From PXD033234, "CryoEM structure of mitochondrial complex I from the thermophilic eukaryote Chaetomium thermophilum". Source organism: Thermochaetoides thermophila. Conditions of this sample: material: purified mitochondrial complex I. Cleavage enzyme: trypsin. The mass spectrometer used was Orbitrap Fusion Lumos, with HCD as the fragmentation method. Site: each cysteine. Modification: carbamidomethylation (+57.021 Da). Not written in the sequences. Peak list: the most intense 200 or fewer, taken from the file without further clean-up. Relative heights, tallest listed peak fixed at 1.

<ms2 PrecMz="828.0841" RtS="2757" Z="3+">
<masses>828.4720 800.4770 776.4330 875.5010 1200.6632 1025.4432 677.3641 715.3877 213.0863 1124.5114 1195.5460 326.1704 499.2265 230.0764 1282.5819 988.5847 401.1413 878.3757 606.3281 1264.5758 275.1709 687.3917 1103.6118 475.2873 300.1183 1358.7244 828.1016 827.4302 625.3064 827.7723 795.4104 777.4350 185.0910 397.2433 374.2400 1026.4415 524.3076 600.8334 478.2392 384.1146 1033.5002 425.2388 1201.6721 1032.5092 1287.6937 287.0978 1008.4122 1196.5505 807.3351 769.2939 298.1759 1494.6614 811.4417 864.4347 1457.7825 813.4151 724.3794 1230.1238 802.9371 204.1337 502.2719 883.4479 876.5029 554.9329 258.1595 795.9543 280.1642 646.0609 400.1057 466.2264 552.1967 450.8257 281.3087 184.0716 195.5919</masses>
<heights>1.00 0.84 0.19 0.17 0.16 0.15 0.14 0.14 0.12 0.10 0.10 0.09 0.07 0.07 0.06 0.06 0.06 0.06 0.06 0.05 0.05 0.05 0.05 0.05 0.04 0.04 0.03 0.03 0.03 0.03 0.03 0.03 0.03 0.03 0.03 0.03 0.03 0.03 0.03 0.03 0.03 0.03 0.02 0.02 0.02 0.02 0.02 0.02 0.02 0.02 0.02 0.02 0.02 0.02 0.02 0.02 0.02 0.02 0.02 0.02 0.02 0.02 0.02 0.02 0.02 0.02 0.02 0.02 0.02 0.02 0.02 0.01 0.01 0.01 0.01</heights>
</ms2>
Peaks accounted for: y2 +GK (204.1337), y3 +A (275.1709), y4 +V (374.2400), y5 +T (475.2873), y6 +M (606.3281), y7 +A (677.3641), y8 +V (776.4330), y9 +V (875.5010), y10 +I (988.5847), y11 +D (1103.6118), y12 +P (1200.6632), y12++ (600.8334), y13 +S (1287.6937), y14 +A (1358.7244), y16++ +FV (802.9371), b2 +ND (230.0764), b3 +G (287.0978), b4 +N (401.1413), b8 (807.3351), b9 +A (878.3757), b10 +F (1025.4432), b11 +V (1124.5114), b12 +A (1195.5460), b13 +S (1282.5819), b15 +PD (1494.6614), b4-NH3 (384.1146), b10-NH3 (1008.4122), b13-H2O (1264.5758), int(SP) (185.0910), int(PD) (213.0863), int(SPD) (300.1183), int(PDI) (326.1704), int(PDIV) (425.2388), int(PATHA) (478.2392), int(PDIVV) (524.3076), int(PATHAF) (625.3064), y8 isotope (777.4350), y9 isotope (876.5029), b10 isotope (1026.4415), b12 isotope (1196.5505), y12 isotope (1201.6721)
Call: NDGNPATHAFVASPDIVVAMTVAGK - confident
Formula: C108H172N30O35S; Calculated mass: 2481.2322 Da; Precursor error: -0.7 ppm; Share of listed intensity explained: 47%; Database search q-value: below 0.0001; Precursor neutral mass: 2481.230 Da; Residues whose order the peaks leave open: N1-D2, P5-H8, G24-K25